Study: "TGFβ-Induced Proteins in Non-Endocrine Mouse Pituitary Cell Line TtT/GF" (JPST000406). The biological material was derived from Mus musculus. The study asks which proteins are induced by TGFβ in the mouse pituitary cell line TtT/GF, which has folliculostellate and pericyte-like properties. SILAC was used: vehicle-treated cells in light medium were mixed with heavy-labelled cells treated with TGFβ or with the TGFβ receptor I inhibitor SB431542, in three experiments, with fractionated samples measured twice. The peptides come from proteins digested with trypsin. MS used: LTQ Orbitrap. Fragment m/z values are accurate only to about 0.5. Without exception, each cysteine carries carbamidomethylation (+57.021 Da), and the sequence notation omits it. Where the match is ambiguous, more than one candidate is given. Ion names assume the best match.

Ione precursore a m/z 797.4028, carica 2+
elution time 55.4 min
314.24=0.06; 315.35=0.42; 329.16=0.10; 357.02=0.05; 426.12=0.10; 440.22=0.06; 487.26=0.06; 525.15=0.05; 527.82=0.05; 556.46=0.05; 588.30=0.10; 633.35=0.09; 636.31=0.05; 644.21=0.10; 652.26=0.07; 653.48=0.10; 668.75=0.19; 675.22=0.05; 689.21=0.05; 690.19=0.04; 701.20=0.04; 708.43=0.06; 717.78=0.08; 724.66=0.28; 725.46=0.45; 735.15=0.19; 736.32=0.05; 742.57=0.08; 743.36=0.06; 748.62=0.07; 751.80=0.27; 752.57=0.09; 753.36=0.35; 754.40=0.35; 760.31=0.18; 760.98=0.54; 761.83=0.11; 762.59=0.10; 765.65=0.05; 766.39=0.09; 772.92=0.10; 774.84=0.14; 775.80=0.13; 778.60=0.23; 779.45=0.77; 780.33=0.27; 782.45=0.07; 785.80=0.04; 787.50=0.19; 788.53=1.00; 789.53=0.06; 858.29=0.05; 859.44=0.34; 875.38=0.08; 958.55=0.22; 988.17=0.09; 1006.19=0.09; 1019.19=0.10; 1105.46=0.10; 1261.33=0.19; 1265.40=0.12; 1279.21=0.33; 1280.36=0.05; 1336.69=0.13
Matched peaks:
y(2)	315.35
b(3)	329.16
y(4)	487.26
y(5)	588.30
y(11)++	633.35
b(5)	636.31
y(12)++	668.75
y(6)	701.20
y(13)-H2O++	708.43
b(6)	735.15
b(6) isotope	736.32
precursor-H2O++	788.53
y(8)	859.44
b(8)-H2O	875.38
y(9)	958.55
b(9)	1006.19
y(10)	1105.46
b(12)-H2O	1261.33
y(11)	1265.40
b(12)	1279.21
b(12) isotope	1280.36
y(12)	1336.69
Matches:
  CPACFVGTITGDK[+6.0201]R[+6.0201] (99%)
Monoisotopic mass: 1592.7842 Da | Precursor error: +4.3 ppm | Matched intensity: 39% | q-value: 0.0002 | Order not fixed by the main ion series: C1-P2, G7-T8, G11-D12, K13-R14